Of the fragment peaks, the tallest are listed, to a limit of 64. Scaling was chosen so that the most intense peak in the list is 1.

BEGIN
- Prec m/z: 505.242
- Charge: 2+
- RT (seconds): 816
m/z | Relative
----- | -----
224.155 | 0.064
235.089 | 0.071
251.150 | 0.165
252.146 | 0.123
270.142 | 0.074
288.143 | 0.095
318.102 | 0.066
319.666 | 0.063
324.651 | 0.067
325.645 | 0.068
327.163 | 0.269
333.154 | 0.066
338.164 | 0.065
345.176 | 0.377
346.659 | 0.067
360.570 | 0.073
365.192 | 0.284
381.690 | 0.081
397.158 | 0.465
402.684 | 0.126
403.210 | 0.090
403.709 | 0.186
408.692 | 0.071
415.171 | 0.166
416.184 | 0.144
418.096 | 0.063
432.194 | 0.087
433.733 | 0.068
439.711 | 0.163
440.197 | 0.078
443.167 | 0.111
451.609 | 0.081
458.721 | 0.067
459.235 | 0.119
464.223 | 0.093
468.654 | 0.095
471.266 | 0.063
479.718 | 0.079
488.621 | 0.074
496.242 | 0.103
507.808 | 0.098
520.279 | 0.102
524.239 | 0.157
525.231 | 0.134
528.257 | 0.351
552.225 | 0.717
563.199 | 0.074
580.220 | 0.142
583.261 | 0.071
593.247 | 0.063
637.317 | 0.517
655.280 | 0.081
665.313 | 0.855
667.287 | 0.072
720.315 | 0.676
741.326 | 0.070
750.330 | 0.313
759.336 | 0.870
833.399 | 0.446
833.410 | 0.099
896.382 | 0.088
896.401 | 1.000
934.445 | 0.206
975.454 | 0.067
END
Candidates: {"IHNYHPATG": "near certain, 99%"}
Bonds covered: 8 of 8
Protein: D-xylonolactone lactonase (xylC, Q9A9Z1)
Location: 36-44
Precursor neutral mass: 1008.469 Da
Specificity: one end was not made by the enzyme
Stretches of unproven order: none
What each peak is: 345.176 is y4 | 759.336 is y7 | 896.401 is y8 | 251.150 is b2 | 365.192 is b3 | 528.257 is b4 | 665.313 is b5 | 381.690 is b6 2+ | 833.410 is b7 | 934.445 is b8 | 327.163 is y4-H2O | 464.223 is y5-H2O | 741.326 is y7-H2O | 440.197 is y8-NH3 2+ | 324.651 is b5-NH3 2+ | 408.692 is b7-NH3 2+ | 458.721 is b8-H2O 2+ | 637.317 is a5 | 496.242 is prec-H2O 2+ | 270.142 is internal PAT | 415.171 is internal HNY

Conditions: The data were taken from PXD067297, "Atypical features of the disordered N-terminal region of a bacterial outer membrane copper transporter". Source species: Caulobacter vibrioides NA1000. Sample conditions: strain: NA1000; medium: PYE. Protease for the digest: trypsin. Data were collected on timsTOF Pro.